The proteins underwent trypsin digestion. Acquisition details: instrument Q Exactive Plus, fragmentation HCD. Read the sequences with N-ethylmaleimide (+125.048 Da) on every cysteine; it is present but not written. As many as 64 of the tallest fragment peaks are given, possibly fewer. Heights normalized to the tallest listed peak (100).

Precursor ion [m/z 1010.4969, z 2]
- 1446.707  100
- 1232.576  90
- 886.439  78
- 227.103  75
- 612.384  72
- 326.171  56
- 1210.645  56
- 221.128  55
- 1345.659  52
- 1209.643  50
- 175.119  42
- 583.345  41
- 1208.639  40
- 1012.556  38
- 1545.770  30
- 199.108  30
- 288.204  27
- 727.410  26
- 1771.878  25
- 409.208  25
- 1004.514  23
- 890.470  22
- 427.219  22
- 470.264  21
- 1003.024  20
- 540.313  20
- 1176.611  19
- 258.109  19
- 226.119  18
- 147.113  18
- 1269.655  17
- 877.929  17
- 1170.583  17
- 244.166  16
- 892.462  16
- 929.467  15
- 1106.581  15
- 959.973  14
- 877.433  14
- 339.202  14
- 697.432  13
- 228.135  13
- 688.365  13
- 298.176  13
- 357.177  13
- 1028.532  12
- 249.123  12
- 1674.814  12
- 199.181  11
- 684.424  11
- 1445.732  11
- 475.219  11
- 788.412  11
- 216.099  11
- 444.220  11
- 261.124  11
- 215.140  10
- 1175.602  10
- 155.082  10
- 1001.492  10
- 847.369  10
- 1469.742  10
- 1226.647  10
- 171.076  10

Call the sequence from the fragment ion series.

The precursor m/z of 1010.4969 at charge 2+ translates to a neutral mass of 2018.979 Da.

In the y series, reading runs from the C-terminus and begins at water plus a proton (19.018):
y1 175.119: +156.101 = R
y2 288.204: +113.085 = L/I
y? 612.384: +324.180 = a gap, not read here
y? 727.410: +115.026 = D
y? 890.470: +163.060 = Y
y? 1004.514: +114.044 = N
y? 1232.576: +228.062 = C(+125.05)
y? 1345.659: +113.083 = L/I
y? 1446.707: +101.048 = T
y? 1545.770: +99.063 = V
y? 1674.814: +129.044 = E
y? 1771.878: +97.064 = P
From the final y ion to the whole peptide (MH+): 248.11 = a gap consistent with F + T

Here is the b series, read from the N-terminus and starting from a proton (1.007):
b2 249.123: +248.116 = a gap consistent with F + T
b4 475.219: +226.096 = a gap consistent with E + P
b? 788.412: +313.193 = a gap, not read here

The steps fix [248.116 Da]PEVTLCNYD[324.180 Da]LR, where a mass stands for residues that they leave open. Mass does not tell L from I, so L stands for either.

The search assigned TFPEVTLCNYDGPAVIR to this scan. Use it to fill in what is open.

TF weighs 248.116, for the gap of 248.116.
GPAV weighs 324.180, for the gap of 324.180.
The peptide's calculated mass is 2018.977 Da.

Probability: 0.99
Ions assigned: int. GP = 155.082 | y1 = 175.119 | int. PE-CO = 199.108 | int. TL = 215.140 | a2 = 221.128 | int. GPA = 226.119 | int. PE = 227.103 | b2 = 249.123 | y2 = 288.204 | int. PEV = 326.171 | int. PEVT = 427.219 | b4 = 475.219 | y6 = 612.384 | y7 = 727.410 | b7 = 788.412 | y15-H2O(2+) = 877.433 | y15-NH3(2+) = 877.929 | y15(2+) = 886.439 | y8 = 890.470 | y16(2+) = 959.973 | precursor-H2O(2+) = 1001.492 | y9 = 1004.514 | y10 = 1232.576 | y11 = 1345.659 | y12 = 1446.707 | y13 = 1545.770 | y14 = 1674.814 | y15 = 1771.878